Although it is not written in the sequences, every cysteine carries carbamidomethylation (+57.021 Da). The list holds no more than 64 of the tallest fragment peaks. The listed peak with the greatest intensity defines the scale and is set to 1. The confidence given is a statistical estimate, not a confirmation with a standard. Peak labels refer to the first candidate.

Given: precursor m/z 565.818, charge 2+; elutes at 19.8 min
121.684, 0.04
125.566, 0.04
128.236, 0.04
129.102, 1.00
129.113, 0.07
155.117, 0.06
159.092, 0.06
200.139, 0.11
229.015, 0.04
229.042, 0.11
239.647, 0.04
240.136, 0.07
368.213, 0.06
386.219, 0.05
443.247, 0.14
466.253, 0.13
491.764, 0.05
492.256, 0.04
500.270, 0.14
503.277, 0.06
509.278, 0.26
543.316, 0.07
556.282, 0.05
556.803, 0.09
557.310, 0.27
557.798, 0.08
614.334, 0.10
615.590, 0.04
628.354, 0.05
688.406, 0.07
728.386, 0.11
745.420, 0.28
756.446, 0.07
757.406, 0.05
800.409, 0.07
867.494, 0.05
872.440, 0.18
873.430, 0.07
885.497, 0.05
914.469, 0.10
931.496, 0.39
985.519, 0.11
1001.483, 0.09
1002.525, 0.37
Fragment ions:
ion	m/z
imm(W)	159.092
b2	200.139
b3-18	368.213
b3	386.219
b4	443.247
y8^2	466.253
b9-17^2	491.764
b5	500.270
y4	503.277
prec-18^2	556.803
prec-17^2	557.310
b6	628.354
y6	688.406
y7-17	728.386
y7	745.420
b7	756.446
b8-18	867.494
b8	885.497
y8-17	914.469
y8	931.496
y9-17	985.519
y9	1002.525
Candidates: {"KAWGGKKENL": "high"}
PTMs: none
Molecular formula: C51H83N15O14
Cleavages seen: 8 of 9
Protein match: Fructose-bisphosphate aldolase A (ALDOA, P04075)
Organism: Homo sapiens
Residues the ladder does not order: N9-L10

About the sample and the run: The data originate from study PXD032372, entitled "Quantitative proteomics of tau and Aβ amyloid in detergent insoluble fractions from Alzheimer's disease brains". Sample from Homo sapiens. Sample details: material: frontal cortex; clinical group: Alzheimer's disease. Proteins were subjected to digestion with Lys-N. Instrument = Orbitrap Eclipse; fragmentation = HCD.